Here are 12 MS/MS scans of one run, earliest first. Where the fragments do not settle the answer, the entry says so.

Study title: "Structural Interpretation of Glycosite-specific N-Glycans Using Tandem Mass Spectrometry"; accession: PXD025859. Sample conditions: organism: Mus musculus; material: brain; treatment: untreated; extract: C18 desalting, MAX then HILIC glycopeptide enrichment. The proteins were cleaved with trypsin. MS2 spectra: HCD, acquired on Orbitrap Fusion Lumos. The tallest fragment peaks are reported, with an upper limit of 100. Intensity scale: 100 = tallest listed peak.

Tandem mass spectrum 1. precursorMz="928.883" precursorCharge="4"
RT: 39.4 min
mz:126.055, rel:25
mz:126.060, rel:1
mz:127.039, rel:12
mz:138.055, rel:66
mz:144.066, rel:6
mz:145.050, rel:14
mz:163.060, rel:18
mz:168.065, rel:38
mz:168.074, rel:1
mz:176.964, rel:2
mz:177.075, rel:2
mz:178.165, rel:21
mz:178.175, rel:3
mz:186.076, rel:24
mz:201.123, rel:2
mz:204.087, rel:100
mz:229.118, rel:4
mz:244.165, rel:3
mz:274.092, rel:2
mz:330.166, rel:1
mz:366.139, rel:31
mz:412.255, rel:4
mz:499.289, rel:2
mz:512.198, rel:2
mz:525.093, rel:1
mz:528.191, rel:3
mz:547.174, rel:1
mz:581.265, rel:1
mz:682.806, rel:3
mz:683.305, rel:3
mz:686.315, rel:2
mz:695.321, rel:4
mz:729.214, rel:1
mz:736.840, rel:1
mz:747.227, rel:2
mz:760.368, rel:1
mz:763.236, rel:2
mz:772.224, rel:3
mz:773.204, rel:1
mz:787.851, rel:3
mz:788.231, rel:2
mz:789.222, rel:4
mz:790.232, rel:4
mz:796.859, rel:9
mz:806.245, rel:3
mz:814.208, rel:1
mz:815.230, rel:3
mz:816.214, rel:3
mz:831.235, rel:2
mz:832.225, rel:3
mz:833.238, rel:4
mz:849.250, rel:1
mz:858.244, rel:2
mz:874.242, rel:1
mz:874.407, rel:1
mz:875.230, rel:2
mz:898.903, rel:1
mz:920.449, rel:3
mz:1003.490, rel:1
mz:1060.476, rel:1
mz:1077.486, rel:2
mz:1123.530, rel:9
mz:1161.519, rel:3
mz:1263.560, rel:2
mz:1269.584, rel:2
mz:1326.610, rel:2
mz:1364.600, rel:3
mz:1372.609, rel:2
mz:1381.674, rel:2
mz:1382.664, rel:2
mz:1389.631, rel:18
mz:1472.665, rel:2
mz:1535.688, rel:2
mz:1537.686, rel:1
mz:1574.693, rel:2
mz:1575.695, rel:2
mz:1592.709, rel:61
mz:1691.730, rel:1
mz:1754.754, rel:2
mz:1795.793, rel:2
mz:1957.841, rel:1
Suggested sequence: VETGENC[+57.0215]TSPAPK, glycosylated (about 2321 Da of glycan, composition uncertain), taking the precursor as the M+2 isotope peak (strong, 90%)
What each peak is:
HexNAc fragment oxonium	138.055
HexNAc fragment oxonium	144.066
HexNAc-2H2O oxonium	168.065
HexNAc-H2O oxonium	186.076
a2	201.123
HexNAc oxonium	204.087
b2	229.118
y2	244.165
b3	330.166
HexHexNAc oxonium	366.139
y4	412.255
y5	499.289
HexHexNAcFuc oxonium	512.198
Hex2HexNAc oxonium	528.191
y11++	581.265
Y0++	695.321
y7	760.368
Y1++	796.859
y8	874.407
y10	1060.476
y11	1161.519
Y0	1389.631
Y1	1592.709
Y2	1795.793
Y3	1957.841

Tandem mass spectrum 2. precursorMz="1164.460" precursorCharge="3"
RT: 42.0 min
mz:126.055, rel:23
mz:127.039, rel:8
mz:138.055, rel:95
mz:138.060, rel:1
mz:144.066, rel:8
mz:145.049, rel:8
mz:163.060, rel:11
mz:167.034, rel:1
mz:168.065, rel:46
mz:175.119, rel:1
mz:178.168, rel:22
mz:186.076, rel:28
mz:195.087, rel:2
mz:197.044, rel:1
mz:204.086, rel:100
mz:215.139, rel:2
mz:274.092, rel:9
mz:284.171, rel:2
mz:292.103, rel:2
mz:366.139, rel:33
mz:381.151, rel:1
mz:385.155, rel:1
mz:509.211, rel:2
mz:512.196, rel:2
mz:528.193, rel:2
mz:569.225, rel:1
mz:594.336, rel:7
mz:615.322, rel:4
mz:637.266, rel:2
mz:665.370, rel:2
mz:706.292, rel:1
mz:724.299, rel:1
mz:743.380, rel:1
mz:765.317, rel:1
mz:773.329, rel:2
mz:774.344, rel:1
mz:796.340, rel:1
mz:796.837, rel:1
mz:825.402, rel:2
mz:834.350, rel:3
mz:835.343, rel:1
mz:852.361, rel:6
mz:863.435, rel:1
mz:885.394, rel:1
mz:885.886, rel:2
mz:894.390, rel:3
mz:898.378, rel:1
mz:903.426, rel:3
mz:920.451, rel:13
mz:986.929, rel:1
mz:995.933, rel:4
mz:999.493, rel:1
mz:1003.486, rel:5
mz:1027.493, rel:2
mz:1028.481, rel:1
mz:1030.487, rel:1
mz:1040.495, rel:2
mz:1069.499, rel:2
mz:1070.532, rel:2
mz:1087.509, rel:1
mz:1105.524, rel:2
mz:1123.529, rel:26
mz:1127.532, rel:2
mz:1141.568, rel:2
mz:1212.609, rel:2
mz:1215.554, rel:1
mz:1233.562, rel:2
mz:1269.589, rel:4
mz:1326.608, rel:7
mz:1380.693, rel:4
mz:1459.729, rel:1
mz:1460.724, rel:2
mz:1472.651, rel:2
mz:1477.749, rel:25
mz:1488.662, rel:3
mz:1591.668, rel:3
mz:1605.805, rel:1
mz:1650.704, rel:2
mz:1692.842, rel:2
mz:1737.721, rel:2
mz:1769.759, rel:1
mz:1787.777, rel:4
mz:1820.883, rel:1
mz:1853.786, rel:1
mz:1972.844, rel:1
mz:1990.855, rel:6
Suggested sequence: EIC[+57.0215]SGNSSQC[+57.0215]APNVHK plus an N-glycan near 1703 Da; its composition is open, taking the precursor as the M+1 isotope peak (strong, 90%)
What each peak is:
HexNAc fragment oxonium	138.055
HexNAc fragment oxonium	144.066
HexNAc-2H2O oxonium	168.065
HexNAc-H2O oxonium	186.076
HexNAc oxonium	204.086
a2	215.139
y2	284.171
HexHexNAc oxonium	366.139
b3-H2O	385.155
Hex2HexNAc oxonium	528.193
y5	594.336
y6	665.370
y14++	773.329
y7	825.402
Y0++	894.390
Y1++	995.933
y9	1040.495
y10	1127.532
Y0	1787.777
Y1	1990.855

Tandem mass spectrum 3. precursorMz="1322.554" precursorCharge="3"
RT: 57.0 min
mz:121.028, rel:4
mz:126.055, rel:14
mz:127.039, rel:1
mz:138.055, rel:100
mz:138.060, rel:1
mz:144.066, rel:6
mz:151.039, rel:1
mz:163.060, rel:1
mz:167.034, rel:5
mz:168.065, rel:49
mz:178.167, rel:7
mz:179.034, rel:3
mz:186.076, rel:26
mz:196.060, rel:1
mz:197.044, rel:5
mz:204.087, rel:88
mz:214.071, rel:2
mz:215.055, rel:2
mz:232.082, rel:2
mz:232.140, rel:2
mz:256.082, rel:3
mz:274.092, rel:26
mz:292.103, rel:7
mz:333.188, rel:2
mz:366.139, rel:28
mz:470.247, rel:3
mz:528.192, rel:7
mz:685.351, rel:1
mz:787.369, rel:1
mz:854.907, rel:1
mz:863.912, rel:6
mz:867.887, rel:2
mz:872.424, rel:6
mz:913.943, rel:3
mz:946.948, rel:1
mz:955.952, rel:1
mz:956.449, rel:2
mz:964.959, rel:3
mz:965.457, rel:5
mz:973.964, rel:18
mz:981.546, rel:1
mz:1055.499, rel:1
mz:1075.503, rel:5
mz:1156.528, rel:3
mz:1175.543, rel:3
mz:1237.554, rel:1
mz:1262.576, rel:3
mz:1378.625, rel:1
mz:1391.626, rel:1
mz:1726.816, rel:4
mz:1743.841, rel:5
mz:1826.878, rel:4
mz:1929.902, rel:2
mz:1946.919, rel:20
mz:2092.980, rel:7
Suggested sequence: VLTNQESPYQN[+2221.7878]HTGR (strong, 90%)
Bond coverage: 4 of 14; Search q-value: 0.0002; From protein: Complement C1q subcomponent subunit A (C1qa, P98086); Location: 136-150
What each peak is:
HexNAc fragment oxonium	138.055
HexNAc fragment oxonium	144.066
HexNAc-2H2O oxonium	168.065
HexNAc-H2O oxonium	186.076
HexNAc oxonium	204.087
y2	232.140
NeuAc-H2O oxonium	274.092
NeuAc oxonium	292.103
y3	333.188
HexHexNAc oxonium	366.139
y4	470.247
Hex2HexNAc oxonium	528.192
b6	685.351
Y0++	872.424
Y1++	973.964
Y2++	1075.503
Y3++	1156.528
Y4++	1237.554
Y0	1743.841
Y1	1946.919
Y1+Fuc	2092.980

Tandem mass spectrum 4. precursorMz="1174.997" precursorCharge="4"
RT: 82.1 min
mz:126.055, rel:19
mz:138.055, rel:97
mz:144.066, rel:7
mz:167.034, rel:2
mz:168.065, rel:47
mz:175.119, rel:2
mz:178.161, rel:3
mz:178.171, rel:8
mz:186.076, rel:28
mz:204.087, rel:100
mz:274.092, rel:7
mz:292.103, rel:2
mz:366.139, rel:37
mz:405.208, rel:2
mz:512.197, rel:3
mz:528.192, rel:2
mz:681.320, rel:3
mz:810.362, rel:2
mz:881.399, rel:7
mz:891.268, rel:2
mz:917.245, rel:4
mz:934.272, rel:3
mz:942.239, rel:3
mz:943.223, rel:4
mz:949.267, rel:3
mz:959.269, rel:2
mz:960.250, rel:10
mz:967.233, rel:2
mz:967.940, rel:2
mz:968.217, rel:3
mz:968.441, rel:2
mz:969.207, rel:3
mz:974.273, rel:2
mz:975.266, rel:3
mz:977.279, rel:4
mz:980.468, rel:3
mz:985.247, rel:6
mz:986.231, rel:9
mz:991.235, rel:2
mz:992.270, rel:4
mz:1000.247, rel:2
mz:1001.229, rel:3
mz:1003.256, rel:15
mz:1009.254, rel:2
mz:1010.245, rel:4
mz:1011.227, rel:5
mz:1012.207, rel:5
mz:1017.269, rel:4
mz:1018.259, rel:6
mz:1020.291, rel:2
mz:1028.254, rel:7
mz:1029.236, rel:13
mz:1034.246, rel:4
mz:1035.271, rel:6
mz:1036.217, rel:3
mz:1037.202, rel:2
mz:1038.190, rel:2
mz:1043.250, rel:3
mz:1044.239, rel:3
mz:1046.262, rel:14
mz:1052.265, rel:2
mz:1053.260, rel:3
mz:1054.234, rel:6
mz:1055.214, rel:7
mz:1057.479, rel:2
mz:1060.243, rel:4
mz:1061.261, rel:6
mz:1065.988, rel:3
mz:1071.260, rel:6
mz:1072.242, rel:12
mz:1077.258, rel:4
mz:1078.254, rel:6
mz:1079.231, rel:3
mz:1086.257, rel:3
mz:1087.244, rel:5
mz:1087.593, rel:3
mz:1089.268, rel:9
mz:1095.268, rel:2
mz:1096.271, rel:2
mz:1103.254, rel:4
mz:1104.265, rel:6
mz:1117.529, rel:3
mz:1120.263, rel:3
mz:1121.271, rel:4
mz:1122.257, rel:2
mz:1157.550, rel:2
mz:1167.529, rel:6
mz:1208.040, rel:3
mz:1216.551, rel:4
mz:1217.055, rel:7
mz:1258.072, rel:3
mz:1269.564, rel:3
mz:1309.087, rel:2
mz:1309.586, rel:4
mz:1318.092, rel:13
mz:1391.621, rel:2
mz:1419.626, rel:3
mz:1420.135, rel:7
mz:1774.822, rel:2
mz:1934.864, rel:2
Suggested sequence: SDVPNTSPNSTSQHVAEFETER, glycosylated (about 2264 Da of glycan, composition uncertain), taking the precursor as the M+1 isotope peak (strong, 90%)
What each peak is:
HexNAc fragment oxonium	138.055
HexNAc fragment oxonium	144.066
HexNAc-2H2O oxonium	168.065
y1	175.119
HexNAc-H2O oxonium	186.076
HexNAc oxonium	204.087
HexHexNAc oxonium	366.139
y3	405.208
HexHexNAcFuc oxonium	512.197
Hex2HexNAc oxonium	528.192
y5	681.320
y6	810.362
y7	881.399
y8	980.468
y19-NH3++	1057.479
y19++	1065.988
y9	1117.529
Y0++	1216.551
Y0++ M+1	1217.055
Y1++	1318.092
Y2++	1419.626
Y2++ M+1	1420.135

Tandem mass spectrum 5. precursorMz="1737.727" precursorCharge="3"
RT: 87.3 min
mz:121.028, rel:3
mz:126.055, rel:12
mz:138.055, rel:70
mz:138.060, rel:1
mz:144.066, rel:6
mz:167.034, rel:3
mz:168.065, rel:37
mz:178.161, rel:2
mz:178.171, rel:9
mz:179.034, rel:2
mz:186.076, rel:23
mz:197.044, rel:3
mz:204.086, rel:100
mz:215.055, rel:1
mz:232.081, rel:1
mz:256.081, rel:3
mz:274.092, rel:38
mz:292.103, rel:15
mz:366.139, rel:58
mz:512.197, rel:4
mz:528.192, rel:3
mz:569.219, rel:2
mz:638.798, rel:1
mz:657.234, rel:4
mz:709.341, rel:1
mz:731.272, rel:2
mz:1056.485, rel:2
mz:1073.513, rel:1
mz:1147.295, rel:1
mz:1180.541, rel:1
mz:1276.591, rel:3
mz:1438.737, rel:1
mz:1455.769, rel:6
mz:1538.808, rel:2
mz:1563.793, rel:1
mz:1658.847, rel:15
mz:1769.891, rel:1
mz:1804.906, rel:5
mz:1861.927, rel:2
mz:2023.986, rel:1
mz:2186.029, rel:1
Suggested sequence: unknown

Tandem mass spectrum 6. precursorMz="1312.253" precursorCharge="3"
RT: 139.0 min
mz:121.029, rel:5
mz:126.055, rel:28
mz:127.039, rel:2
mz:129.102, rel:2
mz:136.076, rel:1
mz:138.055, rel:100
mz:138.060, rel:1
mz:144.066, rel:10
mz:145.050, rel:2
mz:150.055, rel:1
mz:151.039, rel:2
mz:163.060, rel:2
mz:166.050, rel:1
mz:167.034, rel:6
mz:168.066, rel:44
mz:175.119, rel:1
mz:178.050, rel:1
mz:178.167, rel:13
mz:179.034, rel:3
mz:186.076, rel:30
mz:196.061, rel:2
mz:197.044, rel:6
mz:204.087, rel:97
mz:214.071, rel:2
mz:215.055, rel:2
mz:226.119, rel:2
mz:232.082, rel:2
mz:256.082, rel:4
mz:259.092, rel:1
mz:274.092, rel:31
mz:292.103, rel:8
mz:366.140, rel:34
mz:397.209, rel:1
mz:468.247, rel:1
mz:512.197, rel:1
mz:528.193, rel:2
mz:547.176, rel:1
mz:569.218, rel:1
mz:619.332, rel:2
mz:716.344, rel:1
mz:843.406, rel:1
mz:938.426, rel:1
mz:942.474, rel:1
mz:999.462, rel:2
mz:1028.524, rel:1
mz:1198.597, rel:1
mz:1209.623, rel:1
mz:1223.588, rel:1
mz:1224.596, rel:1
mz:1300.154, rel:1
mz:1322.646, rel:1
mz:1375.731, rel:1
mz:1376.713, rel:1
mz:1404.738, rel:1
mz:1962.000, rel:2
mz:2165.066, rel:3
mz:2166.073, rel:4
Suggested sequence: not identified

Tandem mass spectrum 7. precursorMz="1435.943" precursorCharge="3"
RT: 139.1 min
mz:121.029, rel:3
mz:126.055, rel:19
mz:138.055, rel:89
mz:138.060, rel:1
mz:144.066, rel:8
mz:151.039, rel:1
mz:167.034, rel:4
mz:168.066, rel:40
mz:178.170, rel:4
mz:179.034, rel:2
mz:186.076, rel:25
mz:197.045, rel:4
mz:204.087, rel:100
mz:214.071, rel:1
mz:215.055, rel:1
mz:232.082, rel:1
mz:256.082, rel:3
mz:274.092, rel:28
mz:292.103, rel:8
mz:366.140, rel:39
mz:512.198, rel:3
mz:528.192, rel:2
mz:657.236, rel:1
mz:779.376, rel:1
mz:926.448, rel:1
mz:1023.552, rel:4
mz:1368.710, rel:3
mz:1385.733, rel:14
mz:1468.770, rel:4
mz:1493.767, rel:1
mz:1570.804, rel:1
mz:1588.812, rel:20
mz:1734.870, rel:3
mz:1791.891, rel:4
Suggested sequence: unassigned

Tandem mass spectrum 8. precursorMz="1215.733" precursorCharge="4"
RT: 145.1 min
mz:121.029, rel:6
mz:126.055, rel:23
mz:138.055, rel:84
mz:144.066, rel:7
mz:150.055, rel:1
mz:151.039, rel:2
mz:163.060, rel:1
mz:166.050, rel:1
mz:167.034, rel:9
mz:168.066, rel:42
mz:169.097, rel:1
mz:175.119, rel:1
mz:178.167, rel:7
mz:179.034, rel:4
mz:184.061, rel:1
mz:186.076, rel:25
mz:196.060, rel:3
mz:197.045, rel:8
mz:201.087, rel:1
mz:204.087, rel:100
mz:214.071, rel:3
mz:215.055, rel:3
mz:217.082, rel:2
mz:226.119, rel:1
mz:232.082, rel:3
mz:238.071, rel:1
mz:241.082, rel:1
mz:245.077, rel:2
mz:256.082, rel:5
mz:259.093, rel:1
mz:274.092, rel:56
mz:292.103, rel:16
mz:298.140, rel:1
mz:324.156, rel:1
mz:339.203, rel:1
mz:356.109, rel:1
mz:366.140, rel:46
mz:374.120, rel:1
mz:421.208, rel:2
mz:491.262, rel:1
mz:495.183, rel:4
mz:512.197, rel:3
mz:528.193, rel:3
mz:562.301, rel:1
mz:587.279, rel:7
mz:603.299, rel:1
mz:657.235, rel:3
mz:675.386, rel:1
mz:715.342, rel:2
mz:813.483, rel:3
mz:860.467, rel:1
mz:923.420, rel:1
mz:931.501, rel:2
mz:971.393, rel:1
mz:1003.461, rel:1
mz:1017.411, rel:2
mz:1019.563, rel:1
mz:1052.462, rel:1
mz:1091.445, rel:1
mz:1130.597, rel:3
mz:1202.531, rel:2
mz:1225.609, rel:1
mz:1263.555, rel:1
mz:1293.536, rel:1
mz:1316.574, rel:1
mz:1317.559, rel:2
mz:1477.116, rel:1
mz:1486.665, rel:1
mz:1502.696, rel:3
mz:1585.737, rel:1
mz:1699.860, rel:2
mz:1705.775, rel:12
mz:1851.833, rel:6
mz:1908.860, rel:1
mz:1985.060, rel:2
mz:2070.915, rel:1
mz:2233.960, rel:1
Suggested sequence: LLNATC[+57.0215]DEYFTR, glycosylated (about 3356 Da of glycan, composition uncertain), taking the precursor as the M+1 isotope peak (strong, 90%)
What each peak is:
HexNAc fragment oxonium	138.055
HexNAc fragment oxonium	144.066
HexNAc-2H2O oxonium	168.066
y1	175.119
HexNAc-H2O oxonium	186.076
HexNAc oxonium	204.087
internal DE-CO	217.082
internal DE	245.077
NeuAc-H2O oxonium	274.092
NeuAc oxonium	292.103
HexHexNAc oxonium	366.140
HexHexNAcFuc oxonium	512.197
Hex2HexNAc oxonium	528.193
HexHexNAcNeuAc oxonium	657.235
y5	715.342
y8	1091.445
Y0	1502.696
Y1	1705.775
Y1+Fuc	1851.833
Y2	1908.860
Y3	2070.915

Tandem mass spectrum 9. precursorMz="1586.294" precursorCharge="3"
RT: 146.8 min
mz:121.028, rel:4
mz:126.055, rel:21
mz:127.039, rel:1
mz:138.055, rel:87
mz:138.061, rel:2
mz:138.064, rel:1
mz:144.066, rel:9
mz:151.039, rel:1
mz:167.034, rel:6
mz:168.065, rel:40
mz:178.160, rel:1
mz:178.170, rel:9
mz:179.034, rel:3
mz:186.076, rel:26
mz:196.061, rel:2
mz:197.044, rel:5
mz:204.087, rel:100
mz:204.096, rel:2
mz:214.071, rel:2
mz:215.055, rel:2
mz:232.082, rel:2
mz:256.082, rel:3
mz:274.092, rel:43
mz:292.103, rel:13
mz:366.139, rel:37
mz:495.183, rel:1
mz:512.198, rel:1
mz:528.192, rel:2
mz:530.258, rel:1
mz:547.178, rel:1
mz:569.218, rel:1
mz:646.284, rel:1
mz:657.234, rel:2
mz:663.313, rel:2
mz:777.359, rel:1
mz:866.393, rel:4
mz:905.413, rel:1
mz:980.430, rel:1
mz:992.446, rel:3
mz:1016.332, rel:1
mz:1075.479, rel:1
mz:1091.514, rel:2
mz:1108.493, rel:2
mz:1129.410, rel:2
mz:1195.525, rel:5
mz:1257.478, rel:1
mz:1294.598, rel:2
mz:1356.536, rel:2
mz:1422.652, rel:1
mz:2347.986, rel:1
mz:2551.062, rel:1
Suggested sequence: VSGANPMSSNK plus an N-glycan near 3664 Da; its composition is open, taking the precursor as the M+1 isotope peak (strong, 90%)
What each peak is:
HexNAc fragment oxonium	138.055
HexNAc fragment oxonium	144.066
HexNAc-2H2O oxonium	168.065
HexNAc-H2O oxonium	186.076
HexNAc oxonium	204.087
NeuAc-H2O oxonium	274.092
NeuAc oxonium	292.103
HexHexNAc oxonium	366.139
HexHexNAcFuc oxonium	512.198
Hex2HexNAc oxonium	528.192
y6-NH3	646.284
HexHexNAcNeuAc oxonium	657.234
y6	663.313
y7	777.359
y9	905.413
y10	992.446
Y0	1091.514
Y1	1294.598

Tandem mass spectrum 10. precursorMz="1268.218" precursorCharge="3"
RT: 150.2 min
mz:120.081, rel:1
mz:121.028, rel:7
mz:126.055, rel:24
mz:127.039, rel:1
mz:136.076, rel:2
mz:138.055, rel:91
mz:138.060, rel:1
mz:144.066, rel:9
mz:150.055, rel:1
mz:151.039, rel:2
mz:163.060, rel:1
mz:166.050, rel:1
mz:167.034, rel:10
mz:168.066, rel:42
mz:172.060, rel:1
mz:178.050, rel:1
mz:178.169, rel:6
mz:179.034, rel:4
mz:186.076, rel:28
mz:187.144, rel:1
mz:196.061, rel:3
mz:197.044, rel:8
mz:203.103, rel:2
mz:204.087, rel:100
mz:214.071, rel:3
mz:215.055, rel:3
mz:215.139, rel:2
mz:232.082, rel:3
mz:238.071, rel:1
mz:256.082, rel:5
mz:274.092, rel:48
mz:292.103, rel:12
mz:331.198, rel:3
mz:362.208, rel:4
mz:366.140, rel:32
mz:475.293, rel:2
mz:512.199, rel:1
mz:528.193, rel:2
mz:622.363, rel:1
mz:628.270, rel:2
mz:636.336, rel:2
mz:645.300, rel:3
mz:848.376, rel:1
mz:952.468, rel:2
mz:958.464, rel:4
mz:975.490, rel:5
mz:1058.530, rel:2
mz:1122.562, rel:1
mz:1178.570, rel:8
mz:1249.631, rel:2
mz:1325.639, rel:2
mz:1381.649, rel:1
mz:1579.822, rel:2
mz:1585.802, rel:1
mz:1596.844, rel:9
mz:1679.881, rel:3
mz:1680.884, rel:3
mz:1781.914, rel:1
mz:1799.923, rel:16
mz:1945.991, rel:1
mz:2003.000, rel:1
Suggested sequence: TLFLFPNQTGFPSK plus an N-glycan near 2206 Da; its composition is open (strong, 90%)
What each peak is:
imm F	120.081
HexNAc fragment oxonium	138.055
HexNAc fragment oxonium	144.066
HexNAc-2H2O oxonium	168.066
HexNAc-H2O oxonium	186.076
a2	187.144
HexNAc oxonium	204.087
b2	215.139
NeuAc-H2O oxonium	274.092
NeuAc oxonium	292.103
y3	331.198
b3	362.208
HexHexNAc oxonium	366.140
b4	475.293
HexHexNAcFuc oxonium	512.199
Hex2HexNAc oxonium	528.193
b5	622.363
y6	636.336
internal PNQTGF	645.300
y9-NH3	958.464
y9	975.490
y10	1122.562
b11-NH3	1249.631
Y0	1596.844
Y1	1799.923
Y1+Fuc	1945.991
Y2	2003.000

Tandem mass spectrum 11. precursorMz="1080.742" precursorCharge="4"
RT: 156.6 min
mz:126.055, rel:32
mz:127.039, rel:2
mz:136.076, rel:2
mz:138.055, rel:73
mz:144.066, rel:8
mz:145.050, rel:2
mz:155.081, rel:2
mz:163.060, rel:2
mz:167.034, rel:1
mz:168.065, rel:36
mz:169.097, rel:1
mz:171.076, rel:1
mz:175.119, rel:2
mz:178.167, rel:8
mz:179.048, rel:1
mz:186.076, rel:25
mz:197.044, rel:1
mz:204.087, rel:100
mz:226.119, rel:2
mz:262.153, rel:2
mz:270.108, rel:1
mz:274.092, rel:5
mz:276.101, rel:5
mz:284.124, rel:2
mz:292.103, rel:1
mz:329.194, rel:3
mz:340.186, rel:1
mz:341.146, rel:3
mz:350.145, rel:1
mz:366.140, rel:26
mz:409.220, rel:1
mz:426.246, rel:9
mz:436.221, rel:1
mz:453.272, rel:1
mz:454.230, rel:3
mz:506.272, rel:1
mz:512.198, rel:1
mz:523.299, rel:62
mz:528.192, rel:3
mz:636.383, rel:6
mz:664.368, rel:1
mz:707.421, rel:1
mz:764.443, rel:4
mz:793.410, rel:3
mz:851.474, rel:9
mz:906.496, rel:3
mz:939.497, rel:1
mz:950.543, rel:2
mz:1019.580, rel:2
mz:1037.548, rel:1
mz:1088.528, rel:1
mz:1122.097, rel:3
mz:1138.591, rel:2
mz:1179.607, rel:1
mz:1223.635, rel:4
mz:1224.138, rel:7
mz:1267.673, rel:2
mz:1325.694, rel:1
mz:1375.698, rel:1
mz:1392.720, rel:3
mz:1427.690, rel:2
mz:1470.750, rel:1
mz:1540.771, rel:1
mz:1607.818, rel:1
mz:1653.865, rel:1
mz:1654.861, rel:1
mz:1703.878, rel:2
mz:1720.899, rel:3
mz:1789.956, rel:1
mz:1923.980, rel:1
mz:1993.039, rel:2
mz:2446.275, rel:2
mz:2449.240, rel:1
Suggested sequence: IGPGEPLELLC[+57.0215]NVSGALPPPGR with an N-glycan of about 2077 Da, composition not settled (strong, 90%)
What each peak is:
HexNAc fragment oxonium	138.055
HexNAc fragment oxonium	144.066
internal GP	155.081
HexNAc-2H2O oxonium	168.065
y1	175.119
HexNAc-H2O oxonium	186.076
HexNAc oxonium	204.087
y5++	262.153
internal PGE	284.124
y3	329.194
internal EPL	340.186
internal GPGE	341.146
HexHexNAc oxonium	366.140
y4-NH3	409.220
y4	426.246
b5-H2O	436.221
internal PLEL	453.272
b5	454.230
y5-NH3	506.272
HexHexNAcFuc oxonium	512.198
y5	523.299
Hex2HexNAc oxonium	528.192
y6	636.383
b7	664.368
y7	707.421
y8	764.443
b8	793.410
y9	851.474
b9	906.496
y10	950.543
b10	1019.580
Y0++	1122.097
b11	1179.607
Y1++	1223.635
Y1++ M+1	1224.138
b13-NH3	1375.698
b13	1392.720
b16	1607.818
b17-NH3	1703.878
b17	1720.899
y17	1789.956
Y1	2446.275

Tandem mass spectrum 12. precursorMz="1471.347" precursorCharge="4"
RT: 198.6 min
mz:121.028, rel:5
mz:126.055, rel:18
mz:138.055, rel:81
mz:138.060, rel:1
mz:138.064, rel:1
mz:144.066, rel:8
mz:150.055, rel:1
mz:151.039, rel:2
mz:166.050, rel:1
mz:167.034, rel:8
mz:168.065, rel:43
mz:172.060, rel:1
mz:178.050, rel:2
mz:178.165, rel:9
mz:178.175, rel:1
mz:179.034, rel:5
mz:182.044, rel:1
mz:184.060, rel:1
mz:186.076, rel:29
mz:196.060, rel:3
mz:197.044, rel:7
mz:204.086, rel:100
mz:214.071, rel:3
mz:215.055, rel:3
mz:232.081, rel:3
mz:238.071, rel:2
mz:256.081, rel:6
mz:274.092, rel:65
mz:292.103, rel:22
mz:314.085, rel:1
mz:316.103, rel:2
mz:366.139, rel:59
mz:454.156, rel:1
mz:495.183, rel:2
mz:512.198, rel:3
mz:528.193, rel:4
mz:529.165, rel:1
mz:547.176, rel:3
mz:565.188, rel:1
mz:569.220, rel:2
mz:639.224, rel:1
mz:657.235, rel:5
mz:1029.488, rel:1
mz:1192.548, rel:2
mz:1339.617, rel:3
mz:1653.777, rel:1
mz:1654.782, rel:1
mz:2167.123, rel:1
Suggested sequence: unidentified